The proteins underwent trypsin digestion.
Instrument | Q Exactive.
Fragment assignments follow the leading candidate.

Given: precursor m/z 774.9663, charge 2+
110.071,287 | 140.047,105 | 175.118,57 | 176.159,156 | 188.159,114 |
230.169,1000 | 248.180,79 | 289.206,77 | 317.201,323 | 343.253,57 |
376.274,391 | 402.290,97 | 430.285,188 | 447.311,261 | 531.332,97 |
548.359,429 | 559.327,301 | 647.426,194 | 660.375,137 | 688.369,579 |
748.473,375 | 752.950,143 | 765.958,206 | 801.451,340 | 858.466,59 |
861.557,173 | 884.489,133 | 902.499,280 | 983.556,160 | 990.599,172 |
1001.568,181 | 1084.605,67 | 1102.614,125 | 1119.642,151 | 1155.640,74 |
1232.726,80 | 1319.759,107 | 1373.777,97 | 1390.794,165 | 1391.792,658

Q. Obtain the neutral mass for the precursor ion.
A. By the relation M = (m/z − 1.00728) × 2, M is 1547.918 Da.

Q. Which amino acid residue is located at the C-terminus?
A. Residue: lysine (K).

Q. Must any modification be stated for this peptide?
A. Yes, this peptide has a TMT 6/10/11-plex tag on the N-terminus and a TMT 6/10/11-plex tag on K10.

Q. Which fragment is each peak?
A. 376.274 (y1); 447.311 (y2); 548.359 (y3); 647.426 (y4); 748.473 (y5); 861.557 (y6); 990.599 (y7); 1119.642 (y8); 1232.726 (y9); 317.201 (b1); 430.285 (b2); 559.327 (b3); 688.369 (b4); 801.451 (b5); 902.499 (b6); 1001.568 (b7); 1102.614 (b8); 884.489 (b6-H2O); 983.556 (b7-H2O); 1084.605 (b8-H2O); 1155.640 (b9-H2O); 289.206 (a1); 402.290 (a2); 531.332 (a3); 660.375 (a4); 765.958 (parent-H2O^2); 230.169 (tag ion)

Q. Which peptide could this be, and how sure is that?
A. {"[+229.1629]-SLEEITVTAK[+229.1629]": 0.99}

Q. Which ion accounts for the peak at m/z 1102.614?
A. At m/z 1102.614 the ion is b8, which denotes the first 8 residues (SLEEITVT), charge 1+.